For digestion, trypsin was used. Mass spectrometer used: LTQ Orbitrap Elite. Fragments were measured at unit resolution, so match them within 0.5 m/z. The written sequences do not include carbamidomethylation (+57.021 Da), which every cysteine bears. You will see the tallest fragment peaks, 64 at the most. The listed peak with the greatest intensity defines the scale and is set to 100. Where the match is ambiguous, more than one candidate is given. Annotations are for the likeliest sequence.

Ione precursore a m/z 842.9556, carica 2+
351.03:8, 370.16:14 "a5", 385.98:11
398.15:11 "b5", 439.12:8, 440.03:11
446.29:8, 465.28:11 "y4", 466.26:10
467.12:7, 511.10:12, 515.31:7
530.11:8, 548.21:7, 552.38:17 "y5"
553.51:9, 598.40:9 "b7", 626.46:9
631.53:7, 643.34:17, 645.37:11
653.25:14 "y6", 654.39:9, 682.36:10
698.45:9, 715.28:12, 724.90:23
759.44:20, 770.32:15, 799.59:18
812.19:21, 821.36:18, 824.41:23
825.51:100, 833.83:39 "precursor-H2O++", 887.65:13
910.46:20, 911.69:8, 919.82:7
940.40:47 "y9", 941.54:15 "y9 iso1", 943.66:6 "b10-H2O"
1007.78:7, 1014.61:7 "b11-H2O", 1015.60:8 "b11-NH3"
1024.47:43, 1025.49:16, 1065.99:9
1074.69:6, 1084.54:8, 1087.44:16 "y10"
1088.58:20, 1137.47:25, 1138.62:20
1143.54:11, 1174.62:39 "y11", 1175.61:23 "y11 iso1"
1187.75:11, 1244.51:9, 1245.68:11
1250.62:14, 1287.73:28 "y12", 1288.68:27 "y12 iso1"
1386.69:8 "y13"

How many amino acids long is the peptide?
17 residues in total.

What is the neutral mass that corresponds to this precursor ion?
1683.897 Da, obtained as 2 × (m/z − 1.00728).

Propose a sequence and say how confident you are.
LGGAVLSFSEATSSVQK(+4)
Reliability: 99%

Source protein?
Multifunctional protein CAD (CAD, P27708), residues 1987 to 2003.

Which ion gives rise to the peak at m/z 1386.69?
mz=1386.69; ion=y13; description=the last 13 residues (VLSFSEATSSVQK), charge 1+

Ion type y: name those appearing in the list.
y4, y5, y6, y9, y10, y11, y12 and y13.